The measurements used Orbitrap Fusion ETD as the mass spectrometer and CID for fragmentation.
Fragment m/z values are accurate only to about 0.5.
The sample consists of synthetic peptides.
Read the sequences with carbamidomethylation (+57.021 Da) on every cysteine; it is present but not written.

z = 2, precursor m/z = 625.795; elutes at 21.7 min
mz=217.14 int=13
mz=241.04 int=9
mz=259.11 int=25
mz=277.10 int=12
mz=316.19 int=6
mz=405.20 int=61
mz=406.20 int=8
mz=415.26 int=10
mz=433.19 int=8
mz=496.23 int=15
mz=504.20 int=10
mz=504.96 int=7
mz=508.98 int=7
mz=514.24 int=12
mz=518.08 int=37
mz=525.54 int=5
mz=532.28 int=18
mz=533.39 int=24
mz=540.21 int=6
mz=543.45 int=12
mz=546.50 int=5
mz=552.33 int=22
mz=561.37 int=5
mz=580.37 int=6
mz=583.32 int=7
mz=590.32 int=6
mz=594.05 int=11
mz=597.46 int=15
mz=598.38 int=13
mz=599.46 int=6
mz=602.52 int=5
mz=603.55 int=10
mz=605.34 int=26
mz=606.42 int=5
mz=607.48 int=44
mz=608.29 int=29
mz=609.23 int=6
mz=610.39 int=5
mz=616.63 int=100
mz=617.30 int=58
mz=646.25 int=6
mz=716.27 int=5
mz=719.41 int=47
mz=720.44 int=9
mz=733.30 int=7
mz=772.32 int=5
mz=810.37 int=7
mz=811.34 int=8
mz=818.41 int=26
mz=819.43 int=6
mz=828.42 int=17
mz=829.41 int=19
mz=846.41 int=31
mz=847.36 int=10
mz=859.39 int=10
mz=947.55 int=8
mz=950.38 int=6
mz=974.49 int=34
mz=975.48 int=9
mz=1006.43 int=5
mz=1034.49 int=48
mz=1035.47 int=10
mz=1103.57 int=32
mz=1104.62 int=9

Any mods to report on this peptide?
No, nothing to report.

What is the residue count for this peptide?
Number of residues: 11.

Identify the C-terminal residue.
The residue is glutamate (E).

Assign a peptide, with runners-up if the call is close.
SESEVNSLKEE
Match confidence: 0.99

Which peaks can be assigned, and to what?
277.10 y2 +EE, 405.20 y3 +K, 605.34 y5 +SL, 719.41 y6 +N, 818.41 y7 +V, 947.55 y8 +E, 1034.49 y9 +S, 518.08 y9(2+), 217.14 b2 +SE, 433.19 b4 +SE, 532.28 b5 +V, 646.25 b6 +N, 733.30 b7 +S, 846.41 b8 +L, 974.49 b9 +K, 1103.57 b10 +E, 552.33 b10(2+), 259.11 y2-H2O, 415.26 b4-H2O, 514.24 b5-H2O, 716.27 b7-NH3, 828.42 b8-H2O, 829.41 b8-NH3, 616.63 parent-H2O(2+), 406.20 y3+i, 606.42 y5+i, 720.44 y6+i, 819.43 y7+i, 847.36 b8+i, 975.48 b9+i, 1035.47 y9+i, 1104.62 b10+i

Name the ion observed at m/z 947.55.
m/z 947.55 is due to y8, that is, the last 8 residues (EVNSLKEE), charge 1+.

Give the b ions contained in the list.
b2, b4, b5, b6, b7, b8, b9 and b10.